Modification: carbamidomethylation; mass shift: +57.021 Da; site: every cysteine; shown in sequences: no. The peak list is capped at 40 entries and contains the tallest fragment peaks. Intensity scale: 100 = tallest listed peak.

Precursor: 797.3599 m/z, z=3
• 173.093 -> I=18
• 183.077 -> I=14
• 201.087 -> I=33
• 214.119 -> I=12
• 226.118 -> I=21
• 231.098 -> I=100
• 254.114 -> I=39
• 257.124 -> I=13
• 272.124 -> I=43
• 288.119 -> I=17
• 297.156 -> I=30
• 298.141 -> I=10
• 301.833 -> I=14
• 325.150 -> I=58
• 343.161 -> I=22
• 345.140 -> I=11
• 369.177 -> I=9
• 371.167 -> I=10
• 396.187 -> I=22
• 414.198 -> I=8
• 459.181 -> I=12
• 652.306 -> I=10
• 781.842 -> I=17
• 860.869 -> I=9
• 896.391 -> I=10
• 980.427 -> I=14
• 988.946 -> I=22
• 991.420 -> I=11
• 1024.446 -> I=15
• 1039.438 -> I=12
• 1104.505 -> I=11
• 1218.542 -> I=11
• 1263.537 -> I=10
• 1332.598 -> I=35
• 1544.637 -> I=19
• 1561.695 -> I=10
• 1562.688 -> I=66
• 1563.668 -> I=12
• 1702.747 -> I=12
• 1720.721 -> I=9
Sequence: EAAAAGQAGTPTTSHSHQDINGGPD (prob. 99%)
Mods: none
Formula: C96H148N32O40
Mass error: +2.0 ppm
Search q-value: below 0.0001
Protein's organism: Sordaria macrospora
Termini: one end was not made by the enzyme
Fragment matches: 173.093 [a2]; 183.077 [b2-H2O]; 201.087 [b2]; 214.119 [AAA internal]; 231.098 [y2]; 254.114 [b3-H2O]; 257.124 [AGQ internal]; 272.124 [b3]; 288.119 [y3]; 325.150 [b4-H2O]; 343.161 [b4]; 345.140 [y4]; 396.187 [b5-H2O]; 414.198 [b5]; 459.181 [y5]; 652.306 [b8-H2O]; 781.842 [y15++]; 860.869 [y17++]; 896.391 [y18++]; 980.427 [y20-NH3++]; 988.946 [y20++]; 1024.446 [y21++]; 1039.438 [y10]; 1263.537 [y12]; 1562.688 [y15]; 1702.747 [y17-H2O]; 1720.721 [y17]

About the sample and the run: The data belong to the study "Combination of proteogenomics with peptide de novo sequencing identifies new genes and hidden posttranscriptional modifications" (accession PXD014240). Source organism: Sordaria macrospora. Recorded for this sample: strain: R19027 (wild type); genotype: wild type; genome: PRJNA391581; material: mycelium; time: 7 days; medium: BMM liquid medium; method: trypsin digestion, pH 8. Protease used: trypsin.